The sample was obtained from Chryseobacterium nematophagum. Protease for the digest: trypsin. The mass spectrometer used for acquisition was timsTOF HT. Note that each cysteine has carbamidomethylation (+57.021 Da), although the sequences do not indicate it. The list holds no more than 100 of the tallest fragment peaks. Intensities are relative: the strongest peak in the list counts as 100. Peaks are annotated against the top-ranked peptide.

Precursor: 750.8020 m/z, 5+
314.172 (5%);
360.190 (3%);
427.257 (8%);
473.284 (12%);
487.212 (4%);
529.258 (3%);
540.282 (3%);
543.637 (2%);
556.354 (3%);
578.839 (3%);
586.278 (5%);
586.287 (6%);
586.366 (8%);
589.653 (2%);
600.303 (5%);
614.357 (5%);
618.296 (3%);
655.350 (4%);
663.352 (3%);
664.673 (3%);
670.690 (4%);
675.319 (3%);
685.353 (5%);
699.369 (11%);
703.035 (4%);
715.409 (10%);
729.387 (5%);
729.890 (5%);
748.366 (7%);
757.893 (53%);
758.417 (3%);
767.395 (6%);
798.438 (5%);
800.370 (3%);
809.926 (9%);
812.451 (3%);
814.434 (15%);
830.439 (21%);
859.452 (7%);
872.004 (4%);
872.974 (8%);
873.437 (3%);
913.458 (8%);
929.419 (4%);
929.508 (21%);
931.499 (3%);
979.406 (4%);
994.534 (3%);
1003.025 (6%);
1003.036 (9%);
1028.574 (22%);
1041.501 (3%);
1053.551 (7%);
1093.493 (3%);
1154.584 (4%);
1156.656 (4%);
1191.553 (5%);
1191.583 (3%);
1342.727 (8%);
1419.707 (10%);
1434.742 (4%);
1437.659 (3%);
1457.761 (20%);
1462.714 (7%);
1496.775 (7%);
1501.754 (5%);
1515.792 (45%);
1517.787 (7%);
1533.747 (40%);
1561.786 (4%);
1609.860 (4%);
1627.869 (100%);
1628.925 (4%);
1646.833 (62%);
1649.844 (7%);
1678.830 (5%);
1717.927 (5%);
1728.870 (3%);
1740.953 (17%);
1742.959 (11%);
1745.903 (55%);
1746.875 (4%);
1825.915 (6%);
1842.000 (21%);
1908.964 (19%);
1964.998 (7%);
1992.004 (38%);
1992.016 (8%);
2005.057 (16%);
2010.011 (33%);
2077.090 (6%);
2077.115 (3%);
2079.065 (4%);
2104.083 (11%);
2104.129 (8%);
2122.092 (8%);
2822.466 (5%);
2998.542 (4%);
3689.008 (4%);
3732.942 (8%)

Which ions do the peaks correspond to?
473.284 y4, 586.366 y5 +I, 715.409 y6 +E, 830.439 y7 +D, 929.508 y8 +V, 1028.574 y9 +V, 578.839 y10 2+ +K, 614.357 y11 2+ +A, 1342.727 y12 +D, 1457.761 y13 +D, 729.387 y13 2+, 757.893 y14 2+ +G, 1627.869 y15 +I, 814.434 y15 2+, 1740.953 y16 +I, 1842.000 y17 +T, 2005.057 y18 +Y, 1003.036 y18 2+, 2104.129 y19 +V, 314.172 b3 +AIE, 427.257 b4 +L, 1154.584 b11, 1419.707 b13 +HQ, 1533.747 b14 +N, 1646.833 b15 +L, 1745.903 b16 +V, 1908.964 b17 +Y, 2010.011 b18 +T, 663.352 y12-NH3 2+, 1496.775 y14-H2O, 1609.860 y15-H2O, 1728.870 b16-NH3, 1992.004 b18-H2O, 729.890 y13 2+ iso1

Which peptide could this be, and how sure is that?
AIELKPDMANAHQNLVYTIIGDDAKVVDEINALR
Confidence in the match: 0.99
Other candidates: -